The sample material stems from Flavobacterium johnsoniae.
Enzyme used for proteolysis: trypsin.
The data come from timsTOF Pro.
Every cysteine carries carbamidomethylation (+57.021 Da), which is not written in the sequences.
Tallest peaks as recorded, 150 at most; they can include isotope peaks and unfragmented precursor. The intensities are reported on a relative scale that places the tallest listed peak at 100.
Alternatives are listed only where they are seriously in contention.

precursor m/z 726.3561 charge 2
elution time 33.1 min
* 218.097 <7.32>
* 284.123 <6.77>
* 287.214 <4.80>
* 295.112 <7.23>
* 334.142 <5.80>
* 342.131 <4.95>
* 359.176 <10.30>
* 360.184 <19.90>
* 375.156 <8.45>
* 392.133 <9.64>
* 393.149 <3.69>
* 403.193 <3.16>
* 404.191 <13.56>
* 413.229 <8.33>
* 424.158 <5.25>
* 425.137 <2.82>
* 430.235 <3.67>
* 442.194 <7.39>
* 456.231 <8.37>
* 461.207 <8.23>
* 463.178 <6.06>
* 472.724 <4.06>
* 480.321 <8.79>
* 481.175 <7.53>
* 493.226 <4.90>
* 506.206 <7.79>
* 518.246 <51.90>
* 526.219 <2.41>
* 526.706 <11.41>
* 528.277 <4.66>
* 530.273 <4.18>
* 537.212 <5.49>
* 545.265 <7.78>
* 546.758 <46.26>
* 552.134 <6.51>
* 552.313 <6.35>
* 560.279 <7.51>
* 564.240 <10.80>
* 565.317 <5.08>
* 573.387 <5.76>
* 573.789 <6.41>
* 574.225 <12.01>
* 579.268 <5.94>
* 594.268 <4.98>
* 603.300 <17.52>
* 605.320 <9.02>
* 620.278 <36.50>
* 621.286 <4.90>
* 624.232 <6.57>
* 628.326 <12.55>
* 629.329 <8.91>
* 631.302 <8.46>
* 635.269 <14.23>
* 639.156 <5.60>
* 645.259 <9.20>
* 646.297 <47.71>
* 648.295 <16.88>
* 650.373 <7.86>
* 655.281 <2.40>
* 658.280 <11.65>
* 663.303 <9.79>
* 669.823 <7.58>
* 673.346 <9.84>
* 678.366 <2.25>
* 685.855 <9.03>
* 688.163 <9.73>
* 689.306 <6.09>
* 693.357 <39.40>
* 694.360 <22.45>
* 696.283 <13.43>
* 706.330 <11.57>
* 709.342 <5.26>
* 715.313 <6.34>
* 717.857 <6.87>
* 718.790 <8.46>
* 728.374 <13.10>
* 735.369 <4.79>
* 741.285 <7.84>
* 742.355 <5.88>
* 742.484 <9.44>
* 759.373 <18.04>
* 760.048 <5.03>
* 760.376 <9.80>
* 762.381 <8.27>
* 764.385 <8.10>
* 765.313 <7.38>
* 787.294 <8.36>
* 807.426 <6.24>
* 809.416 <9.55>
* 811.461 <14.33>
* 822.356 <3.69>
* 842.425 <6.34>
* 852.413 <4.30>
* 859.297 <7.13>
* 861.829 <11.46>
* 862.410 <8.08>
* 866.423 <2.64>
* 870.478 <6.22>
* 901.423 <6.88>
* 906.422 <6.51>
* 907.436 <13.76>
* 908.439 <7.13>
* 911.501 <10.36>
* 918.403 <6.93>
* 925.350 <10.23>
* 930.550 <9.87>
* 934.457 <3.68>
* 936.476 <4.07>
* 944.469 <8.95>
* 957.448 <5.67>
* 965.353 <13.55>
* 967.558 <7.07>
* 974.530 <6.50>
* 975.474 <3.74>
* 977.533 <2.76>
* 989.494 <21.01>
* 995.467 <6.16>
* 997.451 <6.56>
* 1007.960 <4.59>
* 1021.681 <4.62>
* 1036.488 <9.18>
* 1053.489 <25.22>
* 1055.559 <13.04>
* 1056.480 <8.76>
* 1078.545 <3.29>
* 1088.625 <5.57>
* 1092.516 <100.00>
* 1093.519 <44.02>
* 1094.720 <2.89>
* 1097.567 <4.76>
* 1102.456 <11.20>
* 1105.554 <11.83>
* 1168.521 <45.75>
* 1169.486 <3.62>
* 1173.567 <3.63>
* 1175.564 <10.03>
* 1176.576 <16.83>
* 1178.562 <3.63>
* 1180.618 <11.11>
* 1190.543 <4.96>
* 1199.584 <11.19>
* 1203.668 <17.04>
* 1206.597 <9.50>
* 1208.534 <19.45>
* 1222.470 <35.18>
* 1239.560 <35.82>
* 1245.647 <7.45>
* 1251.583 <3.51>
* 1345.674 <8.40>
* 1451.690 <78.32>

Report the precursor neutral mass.
Using (m/z − 1.00728) × 2, the mass is 1450.698 Da.

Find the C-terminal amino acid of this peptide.
Lysine (K)

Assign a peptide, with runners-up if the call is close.
VIADFM[+15.9949]IQGGCPK
Match probability: 99%

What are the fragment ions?
ADF internal = 334.142 | y3 = 404.191 | ADFM[+15.9949] internal = 481.175 | y5 = 518.246 | b5-18 = 528.277 | y11^2+ = 620.278 | b6-64 = 629.329 | y6 = 646.297 | parent-64^2+ = 694.360 | y7-17 = 742.355 | y7 = 759.373 | y7 isotope = 760.376 | y8-64 = 842.425 | b8-64 = 870.478 | y8 = 906.422 | b8 = 934.457 | y9-64 = 989.494 | y9 = 1053.489 | y10 = 1168.521 | b11-18 = 1190.543 | b11 = 1208.534 | y11 = 1239.560
Probable second peptide in the scan: NMIPADCPYTIR (2+), giving b3 = 359.176 | b4 = 456.231 | y4 = 552.313 | y8 = 995.467 | y9 = 1092.516